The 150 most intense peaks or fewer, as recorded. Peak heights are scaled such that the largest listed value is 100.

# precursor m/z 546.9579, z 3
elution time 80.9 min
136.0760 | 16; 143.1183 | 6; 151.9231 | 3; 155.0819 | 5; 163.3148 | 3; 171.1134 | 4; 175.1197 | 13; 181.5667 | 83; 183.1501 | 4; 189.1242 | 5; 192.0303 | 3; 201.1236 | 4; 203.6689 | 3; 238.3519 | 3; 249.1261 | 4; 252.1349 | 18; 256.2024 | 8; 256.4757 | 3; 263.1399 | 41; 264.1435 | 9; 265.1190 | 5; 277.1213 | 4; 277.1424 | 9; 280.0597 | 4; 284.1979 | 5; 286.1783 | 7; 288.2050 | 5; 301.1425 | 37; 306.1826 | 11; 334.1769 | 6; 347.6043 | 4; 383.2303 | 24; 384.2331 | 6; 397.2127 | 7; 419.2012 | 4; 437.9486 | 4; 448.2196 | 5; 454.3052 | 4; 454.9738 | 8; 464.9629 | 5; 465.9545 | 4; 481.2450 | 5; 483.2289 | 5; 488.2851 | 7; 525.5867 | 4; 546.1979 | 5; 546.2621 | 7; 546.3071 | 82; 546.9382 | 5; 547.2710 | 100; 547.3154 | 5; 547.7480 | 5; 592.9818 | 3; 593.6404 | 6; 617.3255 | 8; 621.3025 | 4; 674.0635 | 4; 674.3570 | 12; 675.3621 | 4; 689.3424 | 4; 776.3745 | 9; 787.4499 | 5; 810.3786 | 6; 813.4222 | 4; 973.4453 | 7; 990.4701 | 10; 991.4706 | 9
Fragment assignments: imm. Y 136.0760 | a_1 143.1183 | y_2-H2O 171.1134 | y_2 189.1242 | y_3 286.1783 | a_2 306.1826 | b_2 334.1769 | y_4 383.2303 | y_4 isotope 384.2331 | b_3 481.2450 | b_5-H2O 621.3025 | b_7 810.3786 | b_8 973.4453
Sequence: K(+42.01)YFSAGNYK(+42.01)LPPGI
Estimated confidence: 0.90
Formula: C79H115N17O21 | Mass error: +4.0 ppm | Matched intensity: 15% | Source protein: Probable mannosyltransferase KTR3 (KTR3, P38130) | Protein positions: 391-404 | Neutral mass: 1637.852 Da

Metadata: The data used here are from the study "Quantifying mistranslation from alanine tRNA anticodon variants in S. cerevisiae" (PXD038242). Species sampled: Saccharomyces cerevisiae. Sample details: material: cells; medium: medium lacking leucine and uracil. Proteolytic enzyme: trypsin. Mass spectrometer: Orbitrap Eclipse. Fragmentation method: HCD.